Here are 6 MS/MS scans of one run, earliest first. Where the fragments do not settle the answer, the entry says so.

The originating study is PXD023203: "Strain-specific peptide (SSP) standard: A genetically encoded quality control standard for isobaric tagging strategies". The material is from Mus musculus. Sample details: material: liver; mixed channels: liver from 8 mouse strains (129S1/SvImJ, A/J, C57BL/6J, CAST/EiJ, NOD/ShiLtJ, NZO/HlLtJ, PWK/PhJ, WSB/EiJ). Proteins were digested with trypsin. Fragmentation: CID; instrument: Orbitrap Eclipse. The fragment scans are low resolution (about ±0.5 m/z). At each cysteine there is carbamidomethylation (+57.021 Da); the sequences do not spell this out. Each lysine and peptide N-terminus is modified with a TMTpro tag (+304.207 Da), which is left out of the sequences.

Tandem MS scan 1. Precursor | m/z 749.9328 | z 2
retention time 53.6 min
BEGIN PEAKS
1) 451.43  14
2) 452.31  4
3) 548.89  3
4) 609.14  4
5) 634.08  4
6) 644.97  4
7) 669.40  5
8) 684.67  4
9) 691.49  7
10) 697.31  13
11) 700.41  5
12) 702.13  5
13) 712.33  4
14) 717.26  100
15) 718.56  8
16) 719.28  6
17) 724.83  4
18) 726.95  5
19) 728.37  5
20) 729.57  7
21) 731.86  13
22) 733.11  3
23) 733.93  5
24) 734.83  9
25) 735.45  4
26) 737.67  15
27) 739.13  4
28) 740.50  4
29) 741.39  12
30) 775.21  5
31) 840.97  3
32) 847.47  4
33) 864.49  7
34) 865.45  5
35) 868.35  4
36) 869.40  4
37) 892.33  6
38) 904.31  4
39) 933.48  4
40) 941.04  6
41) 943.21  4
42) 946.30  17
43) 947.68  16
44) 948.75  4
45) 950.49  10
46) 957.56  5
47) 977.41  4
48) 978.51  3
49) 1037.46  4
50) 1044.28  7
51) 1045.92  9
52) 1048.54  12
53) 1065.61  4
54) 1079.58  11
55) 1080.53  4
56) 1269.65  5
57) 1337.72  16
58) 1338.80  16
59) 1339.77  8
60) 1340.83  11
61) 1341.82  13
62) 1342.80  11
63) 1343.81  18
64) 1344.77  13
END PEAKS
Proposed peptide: unidentified
Neutral mass: 1497.851 Da

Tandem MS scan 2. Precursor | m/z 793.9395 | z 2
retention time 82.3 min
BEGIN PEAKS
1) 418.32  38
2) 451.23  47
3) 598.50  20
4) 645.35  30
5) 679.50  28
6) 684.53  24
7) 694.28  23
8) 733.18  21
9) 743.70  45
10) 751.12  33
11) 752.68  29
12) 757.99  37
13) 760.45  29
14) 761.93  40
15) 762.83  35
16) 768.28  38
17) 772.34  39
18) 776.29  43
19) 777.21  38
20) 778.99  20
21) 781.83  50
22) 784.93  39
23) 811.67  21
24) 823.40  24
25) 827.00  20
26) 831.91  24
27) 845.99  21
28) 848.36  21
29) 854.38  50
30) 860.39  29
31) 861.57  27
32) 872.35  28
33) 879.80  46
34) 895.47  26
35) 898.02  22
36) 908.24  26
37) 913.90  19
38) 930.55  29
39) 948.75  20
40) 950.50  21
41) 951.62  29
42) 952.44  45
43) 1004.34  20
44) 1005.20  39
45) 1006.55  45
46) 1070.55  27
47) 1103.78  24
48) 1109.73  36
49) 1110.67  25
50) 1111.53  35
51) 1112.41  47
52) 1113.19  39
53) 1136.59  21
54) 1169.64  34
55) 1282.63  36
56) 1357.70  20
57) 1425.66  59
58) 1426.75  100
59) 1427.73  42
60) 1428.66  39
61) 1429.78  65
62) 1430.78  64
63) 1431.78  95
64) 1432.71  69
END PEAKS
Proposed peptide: ASDGCLEVK, 0.45; something unlisted, 0.55
Neutral mass: 1585.864 Da
Assigned peaks: y1 451.23; y3 679.50; y5 952.44; b6 908.24; b8 1136.59; precursor-H2O(2+) 784.93

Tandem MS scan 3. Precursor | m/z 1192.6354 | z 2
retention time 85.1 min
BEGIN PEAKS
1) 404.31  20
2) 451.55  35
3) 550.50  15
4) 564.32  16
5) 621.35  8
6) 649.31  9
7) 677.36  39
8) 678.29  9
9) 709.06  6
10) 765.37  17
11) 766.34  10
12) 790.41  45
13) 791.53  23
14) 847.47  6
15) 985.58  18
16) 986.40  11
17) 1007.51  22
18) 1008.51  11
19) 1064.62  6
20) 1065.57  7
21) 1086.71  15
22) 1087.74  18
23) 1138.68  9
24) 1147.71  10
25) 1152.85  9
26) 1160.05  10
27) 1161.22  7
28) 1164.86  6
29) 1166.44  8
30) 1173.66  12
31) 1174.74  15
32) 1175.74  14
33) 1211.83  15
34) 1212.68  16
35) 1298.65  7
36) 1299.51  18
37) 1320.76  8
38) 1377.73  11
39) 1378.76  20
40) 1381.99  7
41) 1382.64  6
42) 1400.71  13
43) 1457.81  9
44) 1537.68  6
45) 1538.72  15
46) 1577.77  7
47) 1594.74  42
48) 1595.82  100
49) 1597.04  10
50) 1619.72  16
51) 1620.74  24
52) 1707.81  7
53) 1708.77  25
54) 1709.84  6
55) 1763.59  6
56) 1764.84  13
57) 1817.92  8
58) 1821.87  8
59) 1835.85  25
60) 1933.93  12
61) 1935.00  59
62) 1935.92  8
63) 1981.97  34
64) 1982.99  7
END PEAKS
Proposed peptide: VCLIGCGFSTGYGSAVK, 0.99
Error: +1.6 ppm
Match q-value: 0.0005
Protein match: Alcohol dehydrogenase 1 (Adh1, P00329)
Protein positions: 170-186
Organism: Mus musculus
Neutral mass: 2383.256 Da
Order not shown by the fragments: G11-Y12, G13-S14
Assigned peaks: y1 451.55; y2 550.50; y3 621.35; y5 765.37; y7 985.58; y8 1086.71; y9 1173.66; y10 1320.76; y11 1377.73; y12 1537.68; y13 1594.74; y14 1707.81; b1 404.31; b2 564.32; b3 677.36; b4 790.41; b5 847.47; b6 1007.51; b7 1064.62; b9 1298.65; b12 1619.72; b16 1933.93; y13-NH3 1577.77; b10-NH3 1382.64; b15-NH3 1817.92; a3 649.31; b3+i 678.29; y5+i 766.34; b4+i 791.53; y7+i 986.40; b6+i 1008.51

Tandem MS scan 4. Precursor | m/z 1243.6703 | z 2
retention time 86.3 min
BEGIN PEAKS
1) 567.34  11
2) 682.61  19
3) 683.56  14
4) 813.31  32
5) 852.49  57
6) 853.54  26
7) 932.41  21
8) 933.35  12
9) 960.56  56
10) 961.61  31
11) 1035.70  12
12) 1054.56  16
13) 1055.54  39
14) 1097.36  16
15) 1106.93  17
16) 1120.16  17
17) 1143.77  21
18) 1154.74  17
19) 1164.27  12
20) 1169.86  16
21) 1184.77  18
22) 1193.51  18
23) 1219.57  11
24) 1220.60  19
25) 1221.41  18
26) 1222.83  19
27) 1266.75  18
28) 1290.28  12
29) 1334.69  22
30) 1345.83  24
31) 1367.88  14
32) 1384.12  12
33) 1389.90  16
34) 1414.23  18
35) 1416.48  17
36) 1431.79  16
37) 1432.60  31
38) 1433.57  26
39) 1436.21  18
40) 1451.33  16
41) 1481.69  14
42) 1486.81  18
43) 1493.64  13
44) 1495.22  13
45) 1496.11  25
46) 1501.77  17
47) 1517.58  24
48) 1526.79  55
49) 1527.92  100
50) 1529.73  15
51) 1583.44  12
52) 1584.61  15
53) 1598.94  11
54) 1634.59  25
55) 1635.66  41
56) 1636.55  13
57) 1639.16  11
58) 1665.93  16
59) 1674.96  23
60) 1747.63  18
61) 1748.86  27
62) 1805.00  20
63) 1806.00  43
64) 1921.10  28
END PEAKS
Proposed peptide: FDDMFPYLVSDIPIQLLR, 0.90
Error: +0.4 ppm
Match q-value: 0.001
Protein match: Cytochrome P450 7B1 (Cyp7b1, Q60991)
Protein positions: 217-234
Organism: Mus musculus
Neutral mass: 2485.326 Da
Order not shown by the fragments: F1-D2, P6-Y7, L8-V9, S10-D11, P13-R18
Assigned peaks: y7 852.49; y9 1054.56; y11 1266.75; y13 1526.79; y15 1805.00; b2 567.34; b4 813.31; b7 1220.60; b9 1432.60; b11 1634.59; b12 1747.63; b10-H2O 1501.77; a5 932.41; b5 or y16(2+) 960.56; y7+i 853.54; b7+i 1221.41; b9+i 1433.57

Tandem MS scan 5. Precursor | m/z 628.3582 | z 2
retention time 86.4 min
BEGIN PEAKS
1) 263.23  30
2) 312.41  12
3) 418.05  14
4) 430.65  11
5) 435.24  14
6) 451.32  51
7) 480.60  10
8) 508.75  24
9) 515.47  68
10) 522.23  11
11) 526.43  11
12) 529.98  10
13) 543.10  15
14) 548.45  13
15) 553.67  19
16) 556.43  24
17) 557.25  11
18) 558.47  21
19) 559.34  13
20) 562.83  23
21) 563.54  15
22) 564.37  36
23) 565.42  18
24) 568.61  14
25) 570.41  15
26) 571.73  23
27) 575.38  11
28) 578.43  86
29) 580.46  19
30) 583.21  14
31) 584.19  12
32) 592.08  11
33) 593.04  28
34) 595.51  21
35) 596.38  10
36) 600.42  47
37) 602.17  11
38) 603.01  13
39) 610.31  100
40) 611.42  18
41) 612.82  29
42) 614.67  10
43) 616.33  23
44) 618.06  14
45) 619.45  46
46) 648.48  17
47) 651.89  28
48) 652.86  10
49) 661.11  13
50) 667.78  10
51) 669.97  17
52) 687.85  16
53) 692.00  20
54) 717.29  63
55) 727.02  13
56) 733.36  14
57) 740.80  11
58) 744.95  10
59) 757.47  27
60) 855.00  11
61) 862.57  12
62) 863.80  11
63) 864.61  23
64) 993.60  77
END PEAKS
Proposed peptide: none found
Neutral mass: 1254.702 Da

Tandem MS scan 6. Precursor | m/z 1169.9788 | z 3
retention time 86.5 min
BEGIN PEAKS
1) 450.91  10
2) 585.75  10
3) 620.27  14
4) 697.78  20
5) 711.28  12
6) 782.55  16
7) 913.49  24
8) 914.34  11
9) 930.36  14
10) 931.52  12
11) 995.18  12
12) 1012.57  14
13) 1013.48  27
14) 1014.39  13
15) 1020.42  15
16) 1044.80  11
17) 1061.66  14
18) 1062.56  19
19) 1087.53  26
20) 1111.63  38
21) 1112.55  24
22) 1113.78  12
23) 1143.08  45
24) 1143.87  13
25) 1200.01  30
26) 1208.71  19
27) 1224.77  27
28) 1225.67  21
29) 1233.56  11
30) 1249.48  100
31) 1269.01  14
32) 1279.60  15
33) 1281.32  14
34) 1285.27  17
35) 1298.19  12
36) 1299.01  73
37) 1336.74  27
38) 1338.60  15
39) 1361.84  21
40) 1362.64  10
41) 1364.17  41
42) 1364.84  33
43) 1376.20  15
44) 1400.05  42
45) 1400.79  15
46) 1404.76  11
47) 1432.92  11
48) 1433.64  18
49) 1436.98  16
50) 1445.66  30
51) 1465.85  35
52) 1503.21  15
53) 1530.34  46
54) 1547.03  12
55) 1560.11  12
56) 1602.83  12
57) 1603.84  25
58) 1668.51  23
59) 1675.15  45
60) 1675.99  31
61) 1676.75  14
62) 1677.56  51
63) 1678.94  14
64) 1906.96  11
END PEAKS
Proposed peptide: LSDQTVLFQGAGEAALGIAHLVVMAMEK, 0.99
Error: +0.6 ppm
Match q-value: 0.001
Protein match: NADP-dependent malic enzyme (Me1, P06801)
Protein positions: 292-319
Organism: Mus musculus
Neutral mass: 3506.915 Da
Order not shown by the fragments: L1-L7, G10-L16, G17-I18, M26-K28
Assigned peaks: y3 711.28; y4 782.55; y5 913.49; y6 1012.57; y7 1111.63; y8 1224.77; y9 1361.84; y10 1432.92; y12 1602.83; b7 1061.66; b8 1208.71; b9 1336.74; b20(2+) 1143.08; b23(2+) 1298.19; b24(2+) 1364.17; b3 or y15(3+) 620.27; y5+i 914.34; y7+i 1112.55; y8+i 1225.67; y9+i 1362.64